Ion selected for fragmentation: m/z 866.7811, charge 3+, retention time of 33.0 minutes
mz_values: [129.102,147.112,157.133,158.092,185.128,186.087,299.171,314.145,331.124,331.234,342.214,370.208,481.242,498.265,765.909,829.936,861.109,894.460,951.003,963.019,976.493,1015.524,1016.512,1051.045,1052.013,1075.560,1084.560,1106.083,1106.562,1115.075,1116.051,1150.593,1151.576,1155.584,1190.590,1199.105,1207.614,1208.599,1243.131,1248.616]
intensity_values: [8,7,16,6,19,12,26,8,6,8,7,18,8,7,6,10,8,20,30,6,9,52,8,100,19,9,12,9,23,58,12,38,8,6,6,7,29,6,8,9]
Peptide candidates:
* LANAQAELEQARLDVSTEQAEALK (confidence 99%)
PTMs: none; Chemical formula: C109H184N32O41; Calculated mass: 2597.3297 Da; Precursor mass error: -3.2 ppm; Backbone bonds with an ion: 15 of 23; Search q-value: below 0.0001; Residues whose order the peaks leave open: A11-L13, S16-E21, A22-L23
Peak annotations: 129.102 = y1-H2O; 147.112 = y1; 157.133 = a2; 158.092 = internal AN-CO; 185.128 = b2; 186.087 = internal AN; 299.171 = b3; 314.145 = internal NAQ; 331.234 = y3; 342.214 = a4; 370.208 = b4; 481.242 = b5-NH3; 498.265 = b5; 765.909 = y14++; 829.936 = y15++; 861.109 = precursor-NH3+++; 894.460 = y16++; 951.003 = y17++; 976.493 = y9; 1015.524 = y18++; 1051.045 = y19++; 1075.560 = y10; 1106.562 = y20-NH3++; 1115.075 = y20++; 1150.593 = y21++; 1190.590 = y11; 1199.105 = y22-NH3++; 1207.614 = y22++; 1243.131 = y23++

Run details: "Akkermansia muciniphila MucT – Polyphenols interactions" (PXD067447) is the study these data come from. The sample originates from Akkermansia muciniphila ATCC BAA-835. Sample conditions: strain: MucT (ATCC BAA-835); material: cells; medium: basal medium; treatment: vehicle control; time: 21 h. Proteins were cut into peptides with trypsin. Which instrument and fragmentation? Orbitrap Exploris 480 and HCD.